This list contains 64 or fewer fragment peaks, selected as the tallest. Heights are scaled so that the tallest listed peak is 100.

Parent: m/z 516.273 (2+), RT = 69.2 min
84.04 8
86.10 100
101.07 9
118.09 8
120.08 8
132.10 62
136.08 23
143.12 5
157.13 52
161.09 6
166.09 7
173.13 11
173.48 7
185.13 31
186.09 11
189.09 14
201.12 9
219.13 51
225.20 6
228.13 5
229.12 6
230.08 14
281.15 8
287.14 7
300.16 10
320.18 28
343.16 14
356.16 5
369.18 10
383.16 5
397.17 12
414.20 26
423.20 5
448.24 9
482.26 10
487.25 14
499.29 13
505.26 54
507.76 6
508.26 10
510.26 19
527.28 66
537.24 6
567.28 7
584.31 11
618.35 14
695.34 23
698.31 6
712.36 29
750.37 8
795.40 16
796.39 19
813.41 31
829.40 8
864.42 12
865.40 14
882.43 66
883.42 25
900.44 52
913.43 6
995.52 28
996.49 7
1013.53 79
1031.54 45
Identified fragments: immonium Q-NH3 at 84.04, immonium L/I at 86.10, immonium Q at 101.07, y(1)+ at 132.10, a(2)+ at 157.13, int. TS-CO at 161.09, b(2)+ at 185.13, int. GQ at 186.09, int. TS at 189.09, y(2)-H2O+ at 201.12, y(2)+ at 219.13, int. NL at 228.13, int. LD at 229.12, int. DN at 230.08, int. GQT at 287.14, b(3)+ at 300.16, y(3)+ at 320.18, int. LDN at 343.16, b(4)-NH3+ at 397.17, b(4)+ at 414.20, y(4)+ at 448.24, y(5)-H2O+ at 487.25, a(5)+ at 499.29, y(5)+ at 505.26, precursor-NH3++ at 507.76, b(5)-NH3+ at 510.26, b(5)+ at 527.28, b(6)-NH3+ at 567.28, b(6)+ at 584.31, y(6)+ at 618.35, b(7)-NH3+ at 695.34, b(7)+ at 712.36, b(8)-H2O+ at 795.40, b(8)-NH3+ at 796.39, b(8)+ at 813.41, y(8)-H2O+ at 829.40, b(9)-H2O+ at 882.43, b(9)-NH3+ at 883.42, b(9)+ at 900.44, precursor+ at 1031.54
Candidate sequences:
- ALDNLGQTSL (prob. 99%)
Calculated mass: 1030.5295 Da; Matched intensity: 77%; Organism: Homo sapiens; Observed mass: 1030.531 Da; Order taken from the database: A1-L2

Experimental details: The analysed material came from Homo sapiens. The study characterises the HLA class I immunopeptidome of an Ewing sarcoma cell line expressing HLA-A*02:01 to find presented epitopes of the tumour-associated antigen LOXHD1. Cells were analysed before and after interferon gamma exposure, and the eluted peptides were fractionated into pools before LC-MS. The experiment did not involve protease digestion of the sample. The spectra were recorded on Orbitrap Fusion.